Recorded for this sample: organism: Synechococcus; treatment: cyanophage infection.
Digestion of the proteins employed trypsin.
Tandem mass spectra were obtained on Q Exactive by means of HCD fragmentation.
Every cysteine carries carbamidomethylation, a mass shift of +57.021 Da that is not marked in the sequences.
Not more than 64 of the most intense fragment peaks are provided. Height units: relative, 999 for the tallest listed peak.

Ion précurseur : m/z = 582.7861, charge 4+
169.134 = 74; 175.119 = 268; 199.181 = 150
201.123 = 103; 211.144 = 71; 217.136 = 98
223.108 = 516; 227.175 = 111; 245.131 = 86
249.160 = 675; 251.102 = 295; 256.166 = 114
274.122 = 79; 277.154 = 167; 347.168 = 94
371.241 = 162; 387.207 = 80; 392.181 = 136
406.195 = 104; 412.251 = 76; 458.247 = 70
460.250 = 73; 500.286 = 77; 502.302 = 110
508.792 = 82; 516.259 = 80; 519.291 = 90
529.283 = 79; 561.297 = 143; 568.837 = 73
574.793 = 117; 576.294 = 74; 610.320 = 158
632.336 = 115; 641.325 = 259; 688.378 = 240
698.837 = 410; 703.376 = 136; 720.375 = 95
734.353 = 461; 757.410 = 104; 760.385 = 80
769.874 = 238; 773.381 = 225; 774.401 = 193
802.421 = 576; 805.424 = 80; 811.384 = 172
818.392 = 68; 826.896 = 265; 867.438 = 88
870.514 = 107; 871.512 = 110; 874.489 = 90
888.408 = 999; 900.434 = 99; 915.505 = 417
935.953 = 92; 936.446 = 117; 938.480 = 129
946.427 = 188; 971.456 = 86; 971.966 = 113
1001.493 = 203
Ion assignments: 734.353 y(12)²⁺, 698.837 y(11)²⁺, 175.119 y(1), 826.896 y(14)²⁺, 641.325 y(10)²⁺, 769.874 y(13)²⁺, 256.166 b(3), 900.434 y(15)²⁺, 935.953 y(16)²⁺, 971.456 y(17)²⁺, 516.259 internal-MDRL, 387.207 b(4), 529.283 b(6), 274.122 internal-MAA, 412.251 y(6)²⁺, 458.247 b(5), 818.392 y(14)-NH3²⁺
Likeliest peptide: AALMAAFNAADDPMDRLEIHR, 99%
Modified residues: none
Mass error: +0.1 ppm
Matched intensity: 25%
Bond coverage: 11 of 20
Measured neutral mass: 2327.115 Da
Stretches of unproven order: A1-L3, D12-D15, R16-H20
Likely co-fragmented peptide: LKITDDALVAAATLGDR/3 at m/z 581.66, with 347.168 y(3), 460.250 y(4), 561.297 y(5), 632.336 y(6), 703.376 y(7), 757.410 b(7)